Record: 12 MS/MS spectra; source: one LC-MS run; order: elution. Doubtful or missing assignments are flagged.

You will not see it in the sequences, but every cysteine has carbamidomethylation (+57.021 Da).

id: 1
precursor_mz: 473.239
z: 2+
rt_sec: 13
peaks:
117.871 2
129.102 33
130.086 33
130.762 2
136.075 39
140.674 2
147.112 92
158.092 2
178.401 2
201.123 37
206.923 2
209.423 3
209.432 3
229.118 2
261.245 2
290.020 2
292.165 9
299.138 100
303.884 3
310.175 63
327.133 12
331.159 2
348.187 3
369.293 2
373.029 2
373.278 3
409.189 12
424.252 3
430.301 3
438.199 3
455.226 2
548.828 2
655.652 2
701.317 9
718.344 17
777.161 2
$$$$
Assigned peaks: none made
First choice: not identified

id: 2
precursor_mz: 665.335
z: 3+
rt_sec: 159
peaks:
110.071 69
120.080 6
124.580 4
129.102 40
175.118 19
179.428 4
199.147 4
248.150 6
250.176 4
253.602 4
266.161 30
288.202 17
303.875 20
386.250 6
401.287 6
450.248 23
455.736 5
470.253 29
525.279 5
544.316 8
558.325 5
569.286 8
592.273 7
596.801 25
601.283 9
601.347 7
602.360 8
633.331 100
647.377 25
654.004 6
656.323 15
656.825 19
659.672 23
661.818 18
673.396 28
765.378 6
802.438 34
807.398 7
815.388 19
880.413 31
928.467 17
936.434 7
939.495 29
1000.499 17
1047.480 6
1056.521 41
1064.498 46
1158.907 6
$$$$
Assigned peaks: none made
First choice: unidentified

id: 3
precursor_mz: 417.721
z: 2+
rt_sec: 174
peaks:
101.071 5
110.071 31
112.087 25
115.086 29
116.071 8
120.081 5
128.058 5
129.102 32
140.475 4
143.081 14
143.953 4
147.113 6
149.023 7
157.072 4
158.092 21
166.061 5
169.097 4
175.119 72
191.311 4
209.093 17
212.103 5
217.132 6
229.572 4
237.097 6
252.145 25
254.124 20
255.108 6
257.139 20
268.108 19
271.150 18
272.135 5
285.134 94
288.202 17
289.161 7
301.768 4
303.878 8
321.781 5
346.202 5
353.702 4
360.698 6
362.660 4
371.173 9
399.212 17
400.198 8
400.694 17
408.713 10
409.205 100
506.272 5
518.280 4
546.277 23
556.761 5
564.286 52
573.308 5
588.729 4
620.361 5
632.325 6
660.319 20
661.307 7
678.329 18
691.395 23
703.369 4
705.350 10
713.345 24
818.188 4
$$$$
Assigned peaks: none made
First choice: no reliable match

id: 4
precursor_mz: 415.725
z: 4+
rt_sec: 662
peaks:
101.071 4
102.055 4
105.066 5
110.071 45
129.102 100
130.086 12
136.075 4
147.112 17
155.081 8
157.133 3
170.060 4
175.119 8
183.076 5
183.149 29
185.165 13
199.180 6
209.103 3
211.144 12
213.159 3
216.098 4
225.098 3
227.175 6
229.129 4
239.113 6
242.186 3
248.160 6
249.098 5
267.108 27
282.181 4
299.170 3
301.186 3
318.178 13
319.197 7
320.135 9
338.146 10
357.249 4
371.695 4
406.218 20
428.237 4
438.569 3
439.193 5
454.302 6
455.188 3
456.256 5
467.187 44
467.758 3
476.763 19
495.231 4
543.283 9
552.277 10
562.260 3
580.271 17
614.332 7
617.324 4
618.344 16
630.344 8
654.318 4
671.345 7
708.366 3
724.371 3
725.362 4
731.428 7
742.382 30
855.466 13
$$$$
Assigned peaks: none made
First choice: unidentified

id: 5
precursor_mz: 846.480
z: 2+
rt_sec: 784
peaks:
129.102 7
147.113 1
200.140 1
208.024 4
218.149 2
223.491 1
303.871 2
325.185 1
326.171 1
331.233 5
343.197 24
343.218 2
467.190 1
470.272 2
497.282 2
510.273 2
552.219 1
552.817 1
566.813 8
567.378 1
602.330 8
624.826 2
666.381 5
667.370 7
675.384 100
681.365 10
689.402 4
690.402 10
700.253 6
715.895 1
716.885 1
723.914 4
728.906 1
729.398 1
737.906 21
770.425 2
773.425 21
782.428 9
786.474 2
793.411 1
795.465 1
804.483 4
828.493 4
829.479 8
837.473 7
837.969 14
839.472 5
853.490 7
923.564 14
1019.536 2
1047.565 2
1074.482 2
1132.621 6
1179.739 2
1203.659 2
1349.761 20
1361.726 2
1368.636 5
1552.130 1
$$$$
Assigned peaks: none made
First choice: not identified

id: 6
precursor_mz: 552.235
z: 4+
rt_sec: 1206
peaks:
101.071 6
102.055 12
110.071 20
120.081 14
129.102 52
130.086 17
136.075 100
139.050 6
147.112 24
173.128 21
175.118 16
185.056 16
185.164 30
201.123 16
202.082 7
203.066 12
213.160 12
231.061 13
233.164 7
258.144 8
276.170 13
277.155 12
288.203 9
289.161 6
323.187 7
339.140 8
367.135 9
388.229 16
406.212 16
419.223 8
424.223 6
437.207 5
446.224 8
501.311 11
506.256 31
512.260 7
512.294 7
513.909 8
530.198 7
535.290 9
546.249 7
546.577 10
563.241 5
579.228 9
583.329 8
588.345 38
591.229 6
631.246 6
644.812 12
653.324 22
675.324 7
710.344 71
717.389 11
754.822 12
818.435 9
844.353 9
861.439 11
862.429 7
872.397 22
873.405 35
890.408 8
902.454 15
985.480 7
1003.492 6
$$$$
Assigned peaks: none made
First choice: unidentified

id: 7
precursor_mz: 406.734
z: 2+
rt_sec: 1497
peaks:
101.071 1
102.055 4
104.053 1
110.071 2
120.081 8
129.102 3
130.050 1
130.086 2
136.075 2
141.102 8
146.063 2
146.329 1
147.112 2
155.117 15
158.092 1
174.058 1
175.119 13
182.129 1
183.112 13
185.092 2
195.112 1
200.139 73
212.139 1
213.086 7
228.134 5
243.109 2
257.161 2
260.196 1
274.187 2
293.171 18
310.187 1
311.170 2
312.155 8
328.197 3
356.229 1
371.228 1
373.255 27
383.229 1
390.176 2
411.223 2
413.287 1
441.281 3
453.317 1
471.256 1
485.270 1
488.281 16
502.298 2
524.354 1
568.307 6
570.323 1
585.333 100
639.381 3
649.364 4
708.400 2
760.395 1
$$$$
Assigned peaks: y1 at 175.119, y2 at 274.187, y3 at 373.255, y4 at 488.281, y5 at 585.333, y5++ at 293.171, b2 at 228.134, y1-NH3 at 158.092, y2-NH3 at 257.161, y3-NH3 at 356.229, y4-NH3 at 471.256, y5-NH3 at 568.307, a2 at 200.139, internal PD-CO at 185.092, internal PD at 213.086, internal PDV at 312.155, internal PDVV at 411.223
First choice: NIPDVVR, fairly high, 90%

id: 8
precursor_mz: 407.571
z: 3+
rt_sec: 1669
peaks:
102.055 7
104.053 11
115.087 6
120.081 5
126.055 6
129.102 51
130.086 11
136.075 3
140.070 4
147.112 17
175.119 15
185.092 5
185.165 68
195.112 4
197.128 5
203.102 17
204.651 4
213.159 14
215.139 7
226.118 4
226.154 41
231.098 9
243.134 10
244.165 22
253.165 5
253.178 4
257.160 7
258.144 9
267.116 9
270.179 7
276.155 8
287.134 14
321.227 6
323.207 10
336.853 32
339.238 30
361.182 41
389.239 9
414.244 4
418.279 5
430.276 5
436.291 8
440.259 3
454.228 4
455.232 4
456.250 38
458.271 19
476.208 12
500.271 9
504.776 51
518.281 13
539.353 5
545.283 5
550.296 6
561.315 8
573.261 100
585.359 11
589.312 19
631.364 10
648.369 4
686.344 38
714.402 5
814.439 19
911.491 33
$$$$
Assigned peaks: none made
First choice: none found

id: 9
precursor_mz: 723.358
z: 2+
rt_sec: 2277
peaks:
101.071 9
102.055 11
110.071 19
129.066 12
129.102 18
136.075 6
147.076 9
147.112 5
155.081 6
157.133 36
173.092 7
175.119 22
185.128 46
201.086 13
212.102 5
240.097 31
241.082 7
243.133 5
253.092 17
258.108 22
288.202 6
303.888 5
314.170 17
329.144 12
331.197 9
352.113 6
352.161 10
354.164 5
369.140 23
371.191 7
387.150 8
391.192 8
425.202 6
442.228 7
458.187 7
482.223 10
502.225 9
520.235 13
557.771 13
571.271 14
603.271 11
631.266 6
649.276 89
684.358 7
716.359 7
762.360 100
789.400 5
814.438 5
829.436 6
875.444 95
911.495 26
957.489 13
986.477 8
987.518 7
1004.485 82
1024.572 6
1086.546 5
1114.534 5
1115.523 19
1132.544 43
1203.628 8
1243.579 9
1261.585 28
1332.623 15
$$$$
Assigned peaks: y1 at 175.119, y2 at 288.202, y7 at 875.444, y8 at 1004.485, y10 at 1132.544, y12 at 1332.623, b2 at 243.133, b3 at 314.170, b5 at 442.228, b6 at 571.271, y8-H2O at 986.477, y10-H2O at 1114.534, y10-NH3 at 1115.523, y10-H2O++ at 557.771, internal AGE-H2O at 240.097, internal AGE at 258.108, internal EAAG at 329.144, imm. E at 102.055
First choice: LEAAGESLEEEIR, medium, 75%; alternatively LEAAGELSEEEIR, very low, 10%

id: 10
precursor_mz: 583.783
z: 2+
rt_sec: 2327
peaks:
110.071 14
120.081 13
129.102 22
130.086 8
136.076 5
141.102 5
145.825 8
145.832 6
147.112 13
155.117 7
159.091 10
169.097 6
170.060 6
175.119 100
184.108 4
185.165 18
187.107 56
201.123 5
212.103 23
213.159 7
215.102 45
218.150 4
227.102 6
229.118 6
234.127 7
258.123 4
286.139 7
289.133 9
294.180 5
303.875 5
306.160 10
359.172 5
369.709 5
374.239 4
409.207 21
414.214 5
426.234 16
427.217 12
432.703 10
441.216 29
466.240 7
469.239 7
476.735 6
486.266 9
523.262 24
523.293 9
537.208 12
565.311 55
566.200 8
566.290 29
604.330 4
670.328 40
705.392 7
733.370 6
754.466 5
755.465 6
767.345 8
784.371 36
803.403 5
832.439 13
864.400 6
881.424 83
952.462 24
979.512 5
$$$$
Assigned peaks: none made
First choice: no reliable match

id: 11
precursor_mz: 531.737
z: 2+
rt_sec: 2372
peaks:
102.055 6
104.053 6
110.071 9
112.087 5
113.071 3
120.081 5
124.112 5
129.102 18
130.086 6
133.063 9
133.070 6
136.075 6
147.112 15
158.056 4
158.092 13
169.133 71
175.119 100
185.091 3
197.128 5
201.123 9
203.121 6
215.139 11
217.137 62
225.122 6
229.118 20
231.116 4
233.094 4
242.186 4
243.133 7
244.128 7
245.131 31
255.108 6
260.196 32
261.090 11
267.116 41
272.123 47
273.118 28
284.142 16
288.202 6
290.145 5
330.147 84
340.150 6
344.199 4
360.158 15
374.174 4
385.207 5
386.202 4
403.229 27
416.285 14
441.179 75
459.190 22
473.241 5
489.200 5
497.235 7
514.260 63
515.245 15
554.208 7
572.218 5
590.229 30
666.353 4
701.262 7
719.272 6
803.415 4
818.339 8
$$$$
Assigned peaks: none made
First choice: no reliable match

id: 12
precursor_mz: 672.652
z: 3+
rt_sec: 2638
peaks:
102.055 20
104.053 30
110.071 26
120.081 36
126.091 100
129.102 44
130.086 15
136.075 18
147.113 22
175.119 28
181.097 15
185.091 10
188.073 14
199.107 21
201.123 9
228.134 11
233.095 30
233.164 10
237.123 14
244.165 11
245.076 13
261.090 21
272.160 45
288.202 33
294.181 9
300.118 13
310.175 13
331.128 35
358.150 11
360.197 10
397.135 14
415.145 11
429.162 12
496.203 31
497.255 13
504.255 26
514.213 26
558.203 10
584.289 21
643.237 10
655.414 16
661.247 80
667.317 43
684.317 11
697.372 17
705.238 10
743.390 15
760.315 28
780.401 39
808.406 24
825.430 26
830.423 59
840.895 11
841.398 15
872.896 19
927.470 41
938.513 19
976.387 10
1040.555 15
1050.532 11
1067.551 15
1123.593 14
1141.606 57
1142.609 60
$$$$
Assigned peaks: none made
First choice: unknown

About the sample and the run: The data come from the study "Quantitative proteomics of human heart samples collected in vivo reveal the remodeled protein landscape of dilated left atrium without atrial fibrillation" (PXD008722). Biological source: Homo sapiens. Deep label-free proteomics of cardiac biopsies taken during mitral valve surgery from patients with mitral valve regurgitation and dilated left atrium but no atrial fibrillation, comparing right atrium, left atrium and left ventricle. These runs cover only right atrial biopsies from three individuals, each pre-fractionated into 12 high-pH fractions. Recorded for this sample: material: right atrium biopsy; clinical group: mitral valve regurgitation; fraction: 12. The digestion used trypsin. Fragmentation: HCD; instrument: Q Exactive.